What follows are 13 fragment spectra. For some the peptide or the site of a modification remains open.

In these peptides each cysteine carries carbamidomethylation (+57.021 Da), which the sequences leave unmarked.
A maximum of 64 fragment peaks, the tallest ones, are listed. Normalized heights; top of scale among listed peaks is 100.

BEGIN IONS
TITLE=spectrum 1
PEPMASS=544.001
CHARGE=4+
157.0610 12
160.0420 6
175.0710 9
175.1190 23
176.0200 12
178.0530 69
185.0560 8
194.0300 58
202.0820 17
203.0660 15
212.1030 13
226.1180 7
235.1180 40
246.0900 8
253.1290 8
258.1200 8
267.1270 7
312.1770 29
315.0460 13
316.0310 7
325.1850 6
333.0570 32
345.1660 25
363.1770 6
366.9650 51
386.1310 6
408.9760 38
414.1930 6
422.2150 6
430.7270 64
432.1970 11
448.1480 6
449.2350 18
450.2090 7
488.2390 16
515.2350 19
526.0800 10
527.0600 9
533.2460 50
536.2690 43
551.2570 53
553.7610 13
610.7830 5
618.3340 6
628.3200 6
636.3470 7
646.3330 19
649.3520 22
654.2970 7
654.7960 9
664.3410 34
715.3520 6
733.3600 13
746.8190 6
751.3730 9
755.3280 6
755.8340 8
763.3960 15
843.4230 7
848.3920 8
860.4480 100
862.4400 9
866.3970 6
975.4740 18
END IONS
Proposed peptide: HPQSTLSN[+0.9840]SNMDPNLSHHR
Estimated probability: 98%
Modified residues: deamidation on N8
Monoisotopic mass: 2171.9767 Da
Bond coverage: 17 of 18
Fragment ions: 175.07 [internal SN[+0.9840]-CO], 175.12 [y1+], 185.06 [internal SN[+0.9840]-H2O], 202.08 [internal SN], 203.07 [internal SN[+0.9840]], 212.10 [internal PN], 226.12 [internal PQ], 235.12 [b2+], 246.09 [internal NM], 267.13 [b5-H2O++], 312.18 [y2+], 325.19 [internal PNL], 345.17 [b3-H2O+], 363.18 [b3+], 422.22 [y7-NH3++], 430.73 [y7++], 432.20 [b4-H2O+], 448.15 [internal N[+0.9840]SNM], 449.24 [y3+], 450.21 [b4+], 488.24 [y8++], 533.25 [b5-H2O+], 536.27 [y4+], 551.26 [b5+], 553.76 [y9++], 610.78 [y10++], 636.35 [a6+], 646.33 [b6-H2O+], 649.35 [y5+], 654.30 [y11++], 654.80 [y11++ iso1], 664.34 [b6+], 733.36 [b7-H2O+], 746.82 [y13-NH3++], 751.37 [b7+], 755.33 [y13++], 755.83 [y13++ iso1], 763.40 [y6+], 843.42 [y7-NH3+], 848.39 [b8-H2O+], 860.45 [y7+], 866.40 [b8+], 975.47 [y8+]

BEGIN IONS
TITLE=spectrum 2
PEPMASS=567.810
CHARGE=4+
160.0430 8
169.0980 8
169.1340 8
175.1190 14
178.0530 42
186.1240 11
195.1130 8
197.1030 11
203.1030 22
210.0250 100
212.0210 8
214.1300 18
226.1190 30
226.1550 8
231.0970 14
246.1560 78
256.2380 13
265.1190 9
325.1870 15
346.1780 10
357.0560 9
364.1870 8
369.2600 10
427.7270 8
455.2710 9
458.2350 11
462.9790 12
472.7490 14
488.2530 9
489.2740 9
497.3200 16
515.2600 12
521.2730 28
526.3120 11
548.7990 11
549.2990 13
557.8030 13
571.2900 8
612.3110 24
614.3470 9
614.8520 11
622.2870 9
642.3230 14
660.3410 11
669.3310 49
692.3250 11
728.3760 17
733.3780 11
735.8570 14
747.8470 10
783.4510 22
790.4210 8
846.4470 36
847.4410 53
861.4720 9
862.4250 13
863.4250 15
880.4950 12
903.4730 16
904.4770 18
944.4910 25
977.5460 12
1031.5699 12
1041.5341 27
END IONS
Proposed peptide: GRP[+15.9949]KAPQVYTIPPPKEQM[+15.9949]AK
Estimated probability: 40%
Not ruled out: anything else (60%)
Fragment ions: 197.10 [b2-NH3+], 214.13 [b2+], 325.19 [internal PQV], 346.18 [internal VYT-H2O], 364.19 [internal VYT], 455.27 [b4+], 472.75 [y8++], 488.25 [internal PQVY], 489.27 [y9-CH4SO++], 521.27 [y9++], 526.31 [b5+], 548.80 [b10-H2O++], 549.30 [y14+++], 557.80 [b10++], 614.35 [b11++], 614.85 [b11++ iso1], 622.29 [y5+], 847.44 [y7+], 880.50 [y8-CH4SO+], 944.49 [y8+], 977.55 [y9-CH4SO+], 1041.53 [y9+]

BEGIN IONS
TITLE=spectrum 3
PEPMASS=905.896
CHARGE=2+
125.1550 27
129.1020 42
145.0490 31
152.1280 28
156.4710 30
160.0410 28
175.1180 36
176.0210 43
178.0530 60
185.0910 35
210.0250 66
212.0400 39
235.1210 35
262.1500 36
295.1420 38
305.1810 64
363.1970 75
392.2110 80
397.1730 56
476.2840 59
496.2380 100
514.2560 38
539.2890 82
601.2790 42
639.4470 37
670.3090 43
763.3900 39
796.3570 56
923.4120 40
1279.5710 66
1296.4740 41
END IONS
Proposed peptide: SMPSQQNNCGTEITSR with an M+1 precursor
Estimated probability: 99%
Modified residues: only the fixed ones
Monoisotopic mass: 1808.7781 Da
Bond coverage: 8 of 15
Fragment ions: 175.12 [y1+], 262.15 [y2+], 363.20 [y3+], 476.28 [y4+], 763.39 [y7+], 796.36 [y14++], 923.41 [y8+], 1279.57 [y11+]

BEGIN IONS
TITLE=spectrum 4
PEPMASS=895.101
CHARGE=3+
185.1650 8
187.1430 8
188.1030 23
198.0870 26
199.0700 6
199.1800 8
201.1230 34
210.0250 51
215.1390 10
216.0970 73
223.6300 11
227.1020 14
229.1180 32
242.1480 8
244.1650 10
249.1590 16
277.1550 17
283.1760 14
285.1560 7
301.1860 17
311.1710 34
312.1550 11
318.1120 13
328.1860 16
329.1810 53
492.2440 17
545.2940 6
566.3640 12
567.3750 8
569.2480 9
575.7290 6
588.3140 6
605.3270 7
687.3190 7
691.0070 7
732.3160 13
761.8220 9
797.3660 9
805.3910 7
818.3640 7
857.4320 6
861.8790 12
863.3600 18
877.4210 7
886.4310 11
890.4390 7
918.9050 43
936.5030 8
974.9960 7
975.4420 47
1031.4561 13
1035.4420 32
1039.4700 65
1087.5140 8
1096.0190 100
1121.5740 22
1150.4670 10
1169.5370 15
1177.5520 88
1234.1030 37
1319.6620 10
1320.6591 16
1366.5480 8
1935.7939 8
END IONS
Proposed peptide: NTLYLQMSKVRSEDTALYYCAR with an M+1 precursor
Estimated probability: 90%
Modified residues: only the fixed ones
Monoisotopic mass: 2681.2942 Da
Bond coverage: 6 of 21
Fragment ions: 187.14 [internal TL-CO], 188.10 [a2+], 198.09 [b2-H2O+], 199.07 [b2-NH3+], 215.14 [internal TL], 216.10 [b2+], 242.15 [internal LQ], 249.16 [internal LY-CO], 277.16 [internal LY], 301.19 [a3+], 311.17 [b3-H2O+], 312.16 [b3-NH3+], 329.18 [b3+], 492.24 [b4+], 569.25 [y4+], 605.33 [b5+], 732.32 [y5+], 1087.51 [y18-NH3++], 1177.55 [y19++], 1234.10 [y20++]

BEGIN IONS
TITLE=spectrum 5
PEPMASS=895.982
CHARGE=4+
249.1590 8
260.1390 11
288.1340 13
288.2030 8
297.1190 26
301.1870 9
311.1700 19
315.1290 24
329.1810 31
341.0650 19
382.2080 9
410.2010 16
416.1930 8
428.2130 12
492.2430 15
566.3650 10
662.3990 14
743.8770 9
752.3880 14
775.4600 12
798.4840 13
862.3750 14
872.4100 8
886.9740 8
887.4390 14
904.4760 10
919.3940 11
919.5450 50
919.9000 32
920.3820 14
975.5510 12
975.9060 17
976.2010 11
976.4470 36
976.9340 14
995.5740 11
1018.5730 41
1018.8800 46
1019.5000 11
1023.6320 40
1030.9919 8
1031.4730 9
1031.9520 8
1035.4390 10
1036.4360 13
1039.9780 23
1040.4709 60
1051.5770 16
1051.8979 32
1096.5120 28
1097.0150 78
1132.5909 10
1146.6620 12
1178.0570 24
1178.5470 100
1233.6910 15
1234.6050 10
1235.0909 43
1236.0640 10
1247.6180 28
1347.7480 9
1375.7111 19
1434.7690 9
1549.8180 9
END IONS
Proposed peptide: EANLVESTLETSGMKPTELPSVGSVPKPSILVNR with an M+1 precursor
Estimated probability: 60%
Not ruled out: anything else (40%)
Fragment ions: 297.12 [b3-H2O+], 315.13 [b3+], 410.20 [b4-H2O+], 428.21 [b4+], 775.46 [y15++], 798.48 [y7+], 995.57 [y19++], 1023.63 [y9+], 1051.58 [y30+++]

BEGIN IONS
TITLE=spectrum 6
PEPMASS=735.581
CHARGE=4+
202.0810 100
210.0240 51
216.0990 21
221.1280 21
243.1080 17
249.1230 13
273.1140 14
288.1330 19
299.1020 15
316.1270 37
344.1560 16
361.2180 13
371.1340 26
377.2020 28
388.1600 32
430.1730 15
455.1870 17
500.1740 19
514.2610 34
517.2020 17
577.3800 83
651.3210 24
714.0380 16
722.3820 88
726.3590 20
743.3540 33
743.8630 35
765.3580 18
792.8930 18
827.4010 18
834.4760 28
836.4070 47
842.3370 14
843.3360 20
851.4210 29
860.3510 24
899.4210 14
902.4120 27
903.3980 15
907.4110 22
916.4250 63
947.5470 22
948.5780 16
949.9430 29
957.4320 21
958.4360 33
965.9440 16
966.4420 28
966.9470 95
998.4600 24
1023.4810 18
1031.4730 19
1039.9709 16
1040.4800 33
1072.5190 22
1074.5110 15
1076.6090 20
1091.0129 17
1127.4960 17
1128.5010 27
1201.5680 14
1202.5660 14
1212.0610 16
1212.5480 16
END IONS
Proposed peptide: SNWEAGNTFTCSVFHEGLHNHHTEK
Estimated probability: 75%
Not ruled out: anything else (25%)
Fragment ions: 202.08 [b2+], 216.10 [internal NT], 243.11 [internal AGN], 249.12 [y4-NH3++], 288.13 [internal WE-CO], 316.13 [internal WE], 344.16 [internal AGNT], 371.13 [b3-NH3+], 377.20 [y3+], 388.16 [b3+], 430.17 [internal NWE], 500.17 [b4-NH3+], 514.26 [y4+], 517.20 [b4+], 651.32 [y5+], 743.35 [y12++], 765.36 [y6+], 792.89 [y13++], 827.40 [y14-H2O++], 836.41 [y14++], 842.34 [b8-H2O+], 843.34 [b8-NH3+], 860.35 [b8+], 902.41 [y7+], 907.41 [y15-H2O++], 916.43 [y15++], 958.44 [y16-NH3++], 966.95 [y16++], 1031.47 [y17-H2O++], 1040.48 [y17++], 1072.52 [y9+], 1091.01 [y18++], 1201.57 [y10+], 1202.57 [y10+ iso1], 1212.06 [y21++]

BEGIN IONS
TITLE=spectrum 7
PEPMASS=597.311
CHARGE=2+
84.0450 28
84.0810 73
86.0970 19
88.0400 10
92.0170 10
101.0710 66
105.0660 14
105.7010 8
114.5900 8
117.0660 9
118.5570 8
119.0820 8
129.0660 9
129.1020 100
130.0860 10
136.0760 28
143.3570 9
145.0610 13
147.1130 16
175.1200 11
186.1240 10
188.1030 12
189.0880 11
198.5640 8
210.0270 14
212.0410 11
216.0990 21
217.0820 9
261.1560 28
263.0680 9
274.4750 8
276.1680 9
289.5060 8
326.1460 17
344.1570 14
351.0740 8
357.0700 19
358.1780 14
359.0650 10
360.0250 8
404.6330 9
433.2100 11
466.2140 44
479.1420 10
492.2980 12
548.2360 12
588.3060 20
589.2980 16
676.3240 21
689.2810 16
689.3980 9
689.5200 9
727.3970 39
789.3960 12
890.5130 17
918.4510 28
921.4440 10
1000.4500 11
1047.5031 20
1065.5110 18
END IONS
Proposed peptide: KFELKDGN[+0.9840]GGK
Estimated probability: 95%
Modified residues: deamidation on N8
Monoisotopic mass: 1192.6088 Da
Bond coverage: 8 of 10
Fragment ions: 84.05 [immonium E-H2O], 84.08 [immonium K-NH3], 86.10 [immonium L/I], 88.04 [immonium D], 129.10 [y1-H2O+], 130.09 [y1-NH3+], 147.11 [y1+], 186.12 [y2-H2O+], 261.16 [y3+], 276.17 [b2+], 433.21 [y5+], 548.24 [y6+], 588.31 [precursor-H2O++], 676.32 [y7+], 789.40 [y8+], 918.45 [y9+], 1047.50 [b10+], 1065.51 [y10+]

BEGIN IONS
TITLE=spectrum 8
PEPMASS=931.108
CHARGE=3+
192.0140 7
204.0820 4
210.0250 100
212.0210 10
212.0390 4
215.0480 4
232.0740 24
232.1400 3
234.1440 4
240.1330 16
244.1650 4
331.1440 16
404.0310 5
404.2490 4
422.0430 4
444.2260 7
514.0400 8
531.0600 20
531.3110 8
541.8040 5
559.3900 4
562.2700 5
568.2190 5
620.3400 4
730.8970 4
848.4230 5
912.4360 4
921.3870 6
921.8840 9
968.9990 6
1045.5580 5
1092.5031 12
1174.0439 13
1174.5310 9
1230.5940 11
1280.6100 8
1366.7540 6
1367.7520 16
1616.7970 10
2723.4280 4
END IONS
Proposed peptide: ACVLYSDNNHPVAQQSSAEVTDGLSK with an M+1 precursor
Estimated probability: 90%
Modified residues: only the fixed ones
Monoisotopic mass: 2789.2926 Da
Bond coverage: 8 of 25
Fragment ions: 204.08 [a2+], 232.07 [b2+], 234.14 [y2+], 331.14 [b3+], 404.25 [y4+], 444.23 [b4+], 848.42 [y8+], 1092.50 [y21++], 1174.04 [y22++], 1230.59 [y23++], 1616.80 [y16+]

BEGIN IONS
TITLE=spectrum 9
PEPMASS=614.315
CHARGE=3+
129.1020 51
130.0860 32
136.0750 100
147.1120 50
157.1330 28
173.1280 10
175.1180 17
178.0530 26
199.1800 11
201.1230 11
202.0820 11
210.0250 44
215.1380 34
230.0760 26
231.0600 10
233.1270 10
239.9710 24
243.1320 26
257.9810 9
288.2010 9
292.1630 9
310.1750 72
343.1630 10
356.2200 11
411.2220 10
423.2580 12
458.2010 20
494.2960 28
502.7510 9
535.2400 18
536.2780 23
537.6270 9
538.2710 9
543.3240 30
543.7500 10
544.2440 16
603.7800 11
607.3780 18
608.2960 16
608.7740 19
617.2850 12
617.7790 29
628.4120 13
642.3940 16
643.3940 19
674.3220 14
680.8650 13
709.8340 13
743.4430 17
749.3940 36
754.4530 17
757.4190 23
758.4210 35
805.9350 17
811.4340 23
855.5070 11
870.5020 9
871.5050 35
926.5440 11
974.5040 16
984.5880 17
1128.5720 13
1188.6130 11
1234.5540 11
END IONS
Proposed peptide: N[+0.9840]DIHRYDATFIAIYK
Estimated probability: 98%
Modified residues: deamidation on N1
Monoisotopic mass: 1839.9155 Da
Bond coverage: 11 of 14
Fragment ions: 129.10 [y1-H2O+], 130.09 [y1-NH3+], 136.08 [immonium Y], 147.11 [y1+], 231.06 [b2+], 292.16 [y2-H2O+], 310.18 [y2+], 423.26 [y3+], 458.20 [b7++], 494.30 [y4+], 535.24 [b9-H2O++], 537.63 [y13+++], 544.24 [b9++], 607.38 [y5+], 608.77 [b10-H2O++], 617.78 [b10++], 674.32 [b11++], 680.87 [y11++], 709.83 [b12++], 749.39 [y12++], 754.45 [y6+], 805.94 [y13++], 855.51 [y7+], 926.54 [y8+], 1234.55 [b10+]

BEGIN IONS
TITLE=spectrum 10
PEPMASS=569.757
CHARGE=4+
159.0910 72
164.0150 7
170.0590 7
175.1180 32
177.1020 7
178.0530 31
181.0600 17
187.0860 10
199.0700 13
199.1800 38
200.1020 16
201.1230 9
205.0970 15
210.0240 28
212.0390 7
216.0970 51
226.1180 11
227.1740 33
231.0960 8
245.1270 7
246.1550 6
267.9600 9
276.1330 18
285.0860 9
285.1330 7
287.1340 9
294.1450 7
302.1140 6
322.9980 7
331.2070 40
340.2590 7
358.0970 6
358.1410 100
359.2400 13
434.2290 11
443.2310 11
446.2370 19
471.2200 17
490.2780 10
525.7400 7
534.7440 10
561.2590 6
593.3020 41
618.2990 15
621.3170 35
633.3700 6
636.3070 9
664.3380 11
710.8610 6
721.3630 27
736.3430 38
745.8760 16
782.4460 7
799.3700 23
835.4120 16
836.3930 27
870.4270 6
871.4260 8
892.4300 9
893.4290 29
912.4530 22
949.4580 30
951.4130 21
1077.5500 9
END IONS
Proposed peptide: HFKPQGGN[+0.9840]GGSAWDDGAFDGVR
Estimated probability: 85%
Not ruled out: HFKPQ[+0.9840]GGNGGSAWDDGAFDGVR (5%)
Modified residues: deamidation on N8
Monoisotopic mass: 2275.0043 Da
Bond coverage: 10 of 21
Fragment ions, assuming the first: 159.09 [immonium W], 175.12 [y1+], 216.10 [internal GSA], 276.13 [internal GAF], 285.13 [b2+], 331.21 [y3+], 446.24 [y4+], 525.74 [b11-H2O++], 534.74 [b11++], 561.26 [b12-H2O++], 593.30 [y5+], 621.32 [b5-NH3+], 664.34 [y6+], 721.36 [y7+], 836.39 [y8+], 951.41 [y9+]

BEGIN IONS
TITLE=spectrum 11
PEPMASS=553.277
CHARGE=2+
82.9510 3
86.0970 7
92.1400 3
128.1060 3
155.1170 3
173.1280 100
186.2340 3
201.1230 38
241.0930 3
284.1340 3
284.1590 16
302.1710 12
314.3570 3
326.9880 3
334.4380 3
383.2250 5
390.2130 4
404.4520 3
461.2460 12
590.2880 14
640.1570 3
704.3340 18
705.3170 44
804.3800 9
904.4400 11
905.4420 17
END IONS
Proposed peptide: SITVN[+0.9840]EAQSR
Estimated probability: 99%
Modified residues: deamidation on N5
Monoisotopic mass: 1104.5411 Da
Bond coverage: 6 of 9
Fragment ions: 86.10 [immonium L/I], 173.13 [a2+], 201.12 [b2+], 284.16 [b3-H2O+], 302.17 [b3+], 383.23 [b4-H2O+], 390.21 [y3+], 461.25 [y4+], 590.29 [y5+], 705.32 [y6+], 804.38 [y7+]

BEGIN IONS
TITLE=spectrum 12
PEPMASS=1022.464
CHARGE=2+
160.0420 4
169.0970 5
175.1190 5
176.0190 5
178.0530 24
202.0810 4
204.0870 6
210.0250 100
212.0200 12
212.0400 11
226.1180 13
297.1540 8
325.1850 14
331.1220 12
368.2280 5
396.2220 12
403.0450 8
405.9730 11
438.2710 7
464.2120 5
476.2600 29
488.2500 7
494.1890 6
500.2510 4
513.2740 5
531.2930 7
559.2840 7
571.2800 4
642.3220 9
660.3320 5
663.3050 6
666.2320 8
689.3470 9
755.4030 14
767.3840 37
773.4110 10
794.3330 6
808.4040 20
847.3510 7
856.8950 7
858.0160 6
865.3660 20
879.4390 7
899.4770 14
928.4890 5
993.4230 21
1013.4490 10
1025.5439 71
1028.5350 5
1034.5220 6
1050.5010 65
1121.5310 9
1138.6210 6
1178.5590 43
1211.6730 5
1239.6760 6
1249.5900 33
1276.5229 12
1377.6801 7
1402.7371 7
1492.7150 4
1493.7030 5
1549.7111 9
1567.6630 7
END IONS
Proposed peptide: SGGEYGDKAGAPADYQPGFR with an M+1 precursor
Estimated probability: 99%
Modified residues: none
Monoisotopic mass: 2041.9130 Da
Bond coverage: 12 of 19
Fragment ions: 169.10 [internal AP], 175.12 [y1+], 202.08 [b3+], 226.12 [internal QP], 297.15 [internal AGAP], 331.12 [b4+], 464.21 [internal YGDK], 476.26 [y4+], 494.19 [b5+], 666.23 [b7+], 689.35 [y13++], 767.38 [y6+], 794.33 [b8+], 847.35 [b9-H2O+], 856.90 [y16++], 865.37 [b9+], 993.42 [b11+], 1013.45 [precursor-NH3++], 1050.50 [y9+], 1121.53 [y10+], 1178.56 [y11+], 1249.59 [y12+], 1276.52 [b14+], 1377.68 [y13+], 1492.72 [y14+], 1549.71 [y15+], 1567.66 [b16+]

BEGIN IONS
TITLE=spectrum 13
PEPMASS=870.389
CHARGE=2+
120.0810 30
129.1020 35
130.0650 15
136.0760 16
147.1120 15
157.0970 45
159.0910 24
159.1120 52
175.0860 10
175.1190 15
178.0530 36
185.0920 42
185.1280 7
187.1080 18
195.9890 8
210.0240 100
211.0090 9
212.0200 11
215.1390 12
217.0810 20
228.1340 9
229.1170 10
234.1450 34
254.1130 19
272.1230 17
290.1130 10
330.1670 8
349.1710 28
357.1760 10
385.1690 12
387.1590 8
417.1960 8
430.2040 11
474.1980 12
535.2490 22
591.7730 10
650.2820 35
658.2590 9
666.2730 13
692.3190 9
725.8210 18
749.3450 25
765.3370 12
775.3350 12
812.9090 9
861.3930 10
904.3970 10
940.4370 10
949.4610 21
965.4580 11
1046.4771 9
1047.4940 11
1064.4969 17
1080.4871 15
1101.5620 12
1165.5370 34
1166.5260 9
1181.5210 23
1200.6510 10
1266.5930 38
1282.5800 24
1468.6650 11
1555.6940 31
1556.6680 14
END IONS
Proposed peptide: SPSW[+15.9949]TTDSLVDWDSK
Estimated probability: 75%
Not ruled out: anything else (25%)
Fragment ions: 129.10 [y1-H2O+], 147.11 [y1+], 157.10 [a2+], 159.09 [immonium W], 185.09 [b2+], 217.08 [internal TD], 234.15 [y2+], 254.11 [b3-H2O+], 272.12 [b3+], 290.11 [internal SW[+15.9949]], 349.17 [y3+], 417.20 [internal TDSL], 474.20 [b4+], 535.25 [y4+], 650.28 [y5+], 725.82 [y12-H2O++], 749.35 [y6+], 861.39 [precursor-H2O++], 949.46 [y8+], 1046.48 [y9-H2O+], 1064.50 [y9+], 1165.54 [y10+], 1266.59 [y11+], 1468.67 [y12+], 1555.69 [y13+]

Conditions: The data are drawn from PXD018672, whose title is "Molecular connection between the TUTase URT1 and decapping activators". The sample material stems from Arabidopsis thaliana. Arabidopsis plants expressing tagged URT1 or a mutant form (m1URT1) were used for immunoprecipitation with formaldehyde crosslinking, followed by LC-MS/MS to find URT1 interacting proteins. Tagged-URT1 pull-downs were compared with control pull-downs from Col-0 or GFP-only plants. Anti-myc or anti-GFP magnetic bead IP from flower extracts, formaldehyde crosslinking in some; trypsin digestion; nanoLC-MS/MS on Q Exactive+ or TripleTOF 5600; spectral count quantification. Peptides were generated by digestion with trypsin.